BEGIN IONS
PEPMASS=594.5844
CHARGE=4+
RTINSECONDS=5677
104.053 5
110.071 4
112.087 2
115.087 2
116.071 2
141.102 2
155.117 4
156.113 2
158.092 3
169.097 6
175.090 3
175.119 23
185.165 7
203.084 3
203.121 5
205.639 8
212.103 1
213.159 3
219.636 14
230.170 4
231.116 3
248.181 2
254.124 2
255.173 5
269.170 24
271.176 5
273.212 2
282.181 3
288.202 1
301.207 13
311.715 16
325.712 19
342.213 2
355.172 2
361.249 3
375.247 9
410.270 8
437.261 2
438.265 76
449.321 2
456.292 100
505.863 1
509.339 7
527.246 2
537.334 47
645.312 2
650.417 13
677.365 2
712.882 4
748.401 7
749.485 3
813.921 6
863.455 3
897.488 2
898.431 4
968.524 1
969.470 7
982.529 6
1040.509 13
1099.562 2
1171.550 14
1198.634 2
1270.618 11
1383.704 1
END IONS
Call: [TMT6plex]-AHVIVMAATNRPNSIDPALR
Match confidence: confident, 99%
Not ruled out: none close
Calculated monoisotopic mass: 2374.3106 Da | Intensity explained: 80% | Protein: Transitional endoplasmic reticulum ATPase (Vcp, Q01853) | Protein positions: 339-358 | Taxon: Mus musculus | Stretches of unproven order: T9-R11, P12-D16, P17-A18
Interpreted peaks: y_1+ at 175.119 | y_2+ at 288.202 | y_4+ at 456.292 | y_9+ at 982.529 | y_12++ at 677.365 | y_13++ at 712.882 | y_14++ at 748.401 | y_15++ at 813.921 | y_16++ at 863.455 | b_1+ at 301.207 | b_2+ at 438.265 | b_2++ at 219.636 | b_3+ at 537.334 | b_3++ at 269.170 | b_4+ at 650.417 | b_4++ at 325.712 | b_5+ at 749.485 | b_5++ at 375.247 | y_1-NH3+ at 158.092 | y_2-NH3+ at 271.176 | y_3-NH3+ at 342.213 | a_1+ at 273.212 | a_2+ at 410.270 | a_3+ at 509.339 | PA-CO internal at 141.102 | PA internal at 169.097 | MA-CO internal at 175.090 | VI-CO internal at 185.165 | MA internal at 203.084 | VM-CO internal at 203.121 | PN internal at 212.103 | VI internal at 213.159 | VM internal at 231.116 | PAL internal at 282.181 | PNSID internal at 527.246 | M immonium at 104.053 | H immonium at 110.071 | R-NH3 immonium at 112.087 | cleaved tag at 230.170

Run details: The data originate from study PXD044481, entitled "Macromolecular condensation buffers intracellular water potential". Derived from Mus musculus. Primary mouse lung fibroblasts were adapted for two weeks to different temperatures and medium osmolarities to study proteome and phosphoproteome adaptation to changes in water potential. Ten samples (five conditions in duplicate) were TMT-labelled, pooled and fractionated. The protease used was trypsin. The mass spectrometer used was Q Exactive, with HCD as the fragmentation method.